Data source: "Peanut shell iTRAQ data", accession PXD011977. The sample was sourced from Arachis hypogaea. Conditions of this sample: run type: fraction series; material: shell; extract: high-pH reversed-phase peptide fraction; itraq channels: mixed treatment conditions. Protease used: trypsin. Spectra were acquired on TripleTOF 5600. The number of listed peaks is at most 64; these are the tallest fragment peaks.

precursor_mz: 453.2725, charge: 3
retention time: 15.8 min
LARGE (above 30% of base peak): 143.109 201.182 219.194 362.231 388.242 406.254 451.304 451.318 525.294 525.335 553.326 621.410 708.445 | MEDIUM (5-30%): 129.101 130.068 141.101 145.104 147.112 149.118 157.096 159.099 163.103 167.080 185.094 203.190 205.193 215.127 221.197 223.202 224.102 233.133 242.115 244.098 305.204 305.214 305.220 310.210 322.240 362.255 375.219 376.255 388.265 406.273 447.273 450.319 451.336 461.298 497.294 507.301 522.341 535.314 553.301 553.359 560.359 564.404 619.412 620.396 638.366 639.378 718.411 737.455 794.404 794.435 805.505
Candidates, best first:
1. [iTRAQ8plex]-TFPSGIK[iTRAQ8plex] | 0.95
Modified residues: an iTRAQ 8-plex tag on the N-terminus and an iTRAQ 8-plex tag on K7; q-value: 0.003
Marked peaks: 224.102 internal PSG-H2O; 242.115 internal PSG; 305.214 cleaved tag; 406.254 b1; 447.273 parent-H2O+++; 451.318 y1; 525.335 a2; 535.314 b2-H2O; 553.326 b2; 564.404 y2; 708.445 y4; 794.435 b5; 805.505 y5